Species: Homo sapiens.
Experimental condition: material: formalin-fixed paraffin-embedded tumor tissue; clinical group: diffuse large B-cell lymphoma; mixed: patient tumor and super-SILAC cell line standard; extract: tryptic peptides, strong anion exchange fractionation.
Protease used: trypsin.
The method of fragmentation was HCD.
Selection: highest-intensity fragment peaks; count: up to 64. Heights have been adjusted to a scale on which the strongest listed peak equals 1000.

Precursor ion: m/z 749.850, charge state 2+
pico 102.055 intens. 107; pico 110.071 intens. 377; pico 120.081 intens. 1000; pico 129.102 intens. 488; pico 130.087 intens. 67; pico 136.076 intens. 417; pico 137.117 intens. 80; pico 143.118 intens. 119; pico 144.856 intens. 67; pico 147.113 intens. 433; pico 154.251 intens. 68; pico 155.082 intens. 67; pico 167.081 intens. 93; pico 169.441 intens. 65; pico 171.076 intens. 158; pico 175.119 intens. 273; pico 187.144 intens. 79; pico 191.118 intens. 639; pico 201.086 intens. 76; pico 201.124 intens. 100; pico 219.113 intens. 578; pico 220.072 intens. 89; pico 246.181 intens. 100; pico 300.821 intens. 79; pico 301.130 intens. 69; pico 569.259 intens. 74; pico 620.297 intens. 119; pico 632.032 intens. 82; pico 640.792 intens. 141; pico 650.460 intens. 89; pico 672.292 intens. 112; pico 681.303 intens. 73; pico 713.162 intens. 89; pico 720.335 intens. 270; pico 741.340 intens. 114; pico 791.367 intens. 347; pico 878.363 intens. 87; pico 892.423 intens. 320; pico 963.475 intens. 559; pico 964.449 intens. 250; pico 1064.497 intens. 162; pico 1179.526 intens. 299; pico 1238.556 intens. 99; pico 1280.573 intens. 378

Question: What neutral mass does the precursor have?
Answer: From (m/z − 1.00728) × 2 we get 1497.685 Da.

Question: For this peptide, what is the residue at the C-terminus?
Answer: That is lysine (K).

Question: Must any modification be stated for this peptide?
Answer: Yes: deamidation on N4.

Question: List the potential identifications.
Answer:
  AFTN(+0.98)TATATEEDVK (confidence 99%)

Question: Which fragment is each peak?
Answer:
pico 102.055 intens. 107 imm E; pico 110.071 intens. 377 ?; pico 120.081 intens. 1000 imm F; pico 129.102 intens. 488 y1-H2O; pico 130.087 intens. 67 y1-NH3; pico 136.076 intens. 417 ?; pico 137.117 intens. 80 ?; pico 143.118 intens. 119 ?; pico 144.856 intens. 67 ?; pico 147.113 intens. 433 y1; pico 154.251 intens. 68 ?; pico 155.082 intens. 67 ?; pico 167.081 intens. 93 ?; pico 169.441 intens. 65 ?; pico 171.076 intens. 158 ?; pico 175.119 intens. 273 ?; pico 187.144 intens. 79 ?; pico 191.118 intens. 639 a2; pico 201.086 intens. 76 ?; pico 201.124 intens. 100 ?; pico 219.113 intens. 578 b2; pico 220.072 intens. 89 ?; pico 246.181 intens. 100 y2; pico 300.821 intens. 79 ?; pico 301.130 intens. 69 ?; pico 569.259 intens. 74 ?; pico 620.297 intens. 119 ?; pico 632.032 intens. 82 ?; pico 640.792 intens. 141 y12++; pico 650.460 intens. 89 ?; pico 672.292 intens. 112 ?; pico 681.303 intens. 73 ?; pico 713.162 intens. 89 ?; pico 720.335 intens. 270 y6; pico 741.340 intens. 114 parent-NH3++; pico 791.367 intens. 347 y7; pico 878.363 intens. 87 ?; pico 892.423 intens. 320 y8; pico 963.475 intens. 559 y9; pico 964.449 intens. 250 ?; pico 1064.497 intens. 162 y10; pico 1179.526 intens. 299 y11; pico 1238.556 intens. 99 ?; pico 1280.573 intens. 378 y12

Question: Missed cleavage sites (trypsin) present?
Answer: No.